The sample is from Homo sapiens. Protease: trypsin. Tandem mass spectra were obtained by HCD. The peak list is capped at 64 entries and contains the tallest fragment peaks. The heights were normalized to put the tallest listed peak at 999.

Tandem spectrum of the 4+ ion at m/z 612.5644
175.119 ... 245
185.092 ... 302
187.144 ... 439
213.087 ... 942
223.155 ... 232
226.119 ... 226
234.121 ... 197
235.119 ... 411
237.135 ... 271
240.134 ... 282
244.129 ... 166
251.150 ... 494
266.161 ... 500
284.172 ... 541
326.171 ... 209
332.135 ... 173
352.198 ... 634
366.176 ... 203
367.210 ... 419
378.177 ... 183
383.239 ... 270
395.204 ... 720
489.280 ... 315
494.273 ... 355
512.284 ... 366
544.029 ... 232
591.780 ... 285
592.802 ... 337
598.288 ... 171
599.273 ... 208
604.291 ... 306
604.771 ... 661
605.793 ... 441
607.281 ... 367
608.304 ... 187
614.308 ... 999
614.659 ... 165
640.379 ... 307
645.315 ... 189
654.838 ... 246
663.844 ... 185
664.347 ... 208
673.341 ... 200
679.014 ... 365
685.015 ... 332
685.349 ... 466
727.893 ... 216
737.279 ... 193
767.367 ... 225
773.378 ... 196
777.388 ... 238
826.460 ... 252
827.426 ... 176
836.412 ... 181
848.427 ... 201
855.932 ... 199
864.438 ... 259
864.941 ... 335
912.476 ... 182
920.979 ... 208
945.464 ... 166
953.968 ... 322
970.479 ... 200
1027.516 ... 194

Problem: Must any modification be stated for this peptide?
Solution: Reportable modification: yes; carbamylation on the N-terminus.

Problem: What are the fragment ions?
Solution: 395.204 -> b3, 284.172 -> y2, 266.161 -> y2-18, 685.349 -> y17^3 13C, 367.210 -> a3, 607.281 -> b5, 512.284 -> y4, 494.273 -> y4-18, 864.941 -> y14^2 13C, 685.015 -> y17^3, 640.379 -> y5, 240.134 -> b2-18, 383.239 -> y3, 864.438 -> y14^2, 826.460 -> y6, 654.838 -> y10-18^2, 777.388 -> b7, 727.893 -> y11^2, 326.171 -> int. PDL, 664.347 -> y10^2 13C, 920.979 -> y15^2, 366.176 -> int. EVH, 855.932 -> y14-17^2, 608.304 -> precursor-17^4, 663.844 -> y10^2, 912.476 -> y15-17^2

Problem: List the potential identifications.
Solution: (carb)-TLHPDLGTDKDKEQWKEVHK
Conf.: very strong

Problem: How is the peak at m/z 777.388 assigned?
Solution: The identity of the m/z 777.388 peak is b7: the first 7 residues (TLHPDLG), charge 1+.

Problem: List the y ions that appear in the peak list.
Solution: y2, y3, y4, y5, y6, y10, y11, y14, y15 and y17.

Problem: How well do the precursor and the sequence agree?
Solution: The theoretical m/z is 612.5633, which gives an error of +1.8 ppm.

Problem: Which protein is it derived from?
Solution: L-lactate dehydrogenase A chain (LDHA, P00338), residues 213 to 232.